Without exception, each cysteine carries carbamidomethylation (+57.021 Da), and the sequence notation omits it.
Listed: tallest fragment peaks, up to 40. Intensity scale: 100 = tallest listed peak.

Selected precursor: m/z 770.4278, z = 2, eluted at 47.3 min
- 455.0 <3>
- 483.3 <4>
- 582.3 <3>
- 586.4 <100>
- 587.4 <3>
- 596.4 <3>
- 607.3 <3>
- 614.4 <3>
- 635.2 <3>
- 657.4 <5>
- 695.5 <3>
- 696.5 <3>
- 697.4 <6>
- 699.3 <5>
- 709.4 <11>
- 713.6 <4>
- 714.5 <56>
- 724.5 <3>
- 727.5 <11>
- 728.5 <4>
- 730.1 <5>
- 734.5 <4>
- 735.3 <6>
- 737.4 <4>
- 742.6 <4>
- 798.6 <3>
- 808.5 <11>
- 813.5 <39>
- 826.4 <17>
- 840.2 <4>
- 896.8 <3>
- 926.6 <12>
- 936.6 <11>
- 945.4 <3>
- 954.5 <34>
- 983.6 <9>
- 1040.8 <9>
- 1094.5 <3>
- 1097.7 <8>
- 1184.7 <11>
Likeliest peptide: LLESGGGLVQPGGSLR [very high, 99%]
Modifications: none
Share of listed intensity explained: 85%
Backbone bonds with an ion: 9 of 15
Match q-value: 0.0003
Protein: Ig-like domain-containing protein (AABR07065782.1, F1LWD0)
Precursor neutral mass: 1538.841 Da
Explained peaks:
- 455.0 <3> <n/a>
- 483.3 <4> <n/a>
- 582.3 <3> <n/a>
- 586.4 <100> <y6>
- 587.4 <3> <y6 13C>
- 596.4 <3> <b7-H2O>
- 607.3 <3> <n/a>
- 614.4 <3> <b7>
- 635.2 <3> <n/a>
- 657.4 <5> <y14++>
- 695.5 <3> <n/a>
- 696.5 <3> <y7-H2O>
- 697.4 <6> <y7-NH3>
- 699.3 <5> <n/a>
- 709.4 <11> <b8-H2O>
- 713.6 <4> <n/a>
- 714.5 <56> <y7>
- 724.5 <3> <n/a>
- 727.5 <11> <b8>
- 728.5 <4> <b8 13C>
- 730.1 <5> <n/a>
- 734.5 <4> <n/a>
- 735.3 <6> <n/a>
- 737.4 <4> <n/a>
- 742.6 <4> <n/a>
- 798.6 <3> <a9>
- 808.5 <11> <b9-H2O>
- 813.5 <39> <y8>
- 826.4 <17> <b9>
- 840.2 <4> <n/a>
- 896.8 <3> <n/a>
- 926.6 <12> <y9>
- 936.6 <11> <b10-H2O>
- 945.4 <3> <n/a>
- 954.5 <34> <b10>
- 983.6 <9> <y10>
- 1040.8 <9> <y11>
- 1094.5 <3> <n/a>
- 1097.7 <8> <y12>
- 1184.7 <11> <y13>

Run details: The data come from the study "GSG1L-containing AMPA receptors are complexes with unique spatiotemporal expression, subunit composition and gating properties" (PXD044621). The sample analysed here came from Rattus norvegicus. Experimental condition: material: brain membranes; extract: affinity purified protein complexes, in-gel tryptic digest. Proteolysis: trypsin. Tandem mass spectra were obtained on LTQ Orbitrap Elite. Fragments were measured at unit resolution, so match them within 0.5 m/z.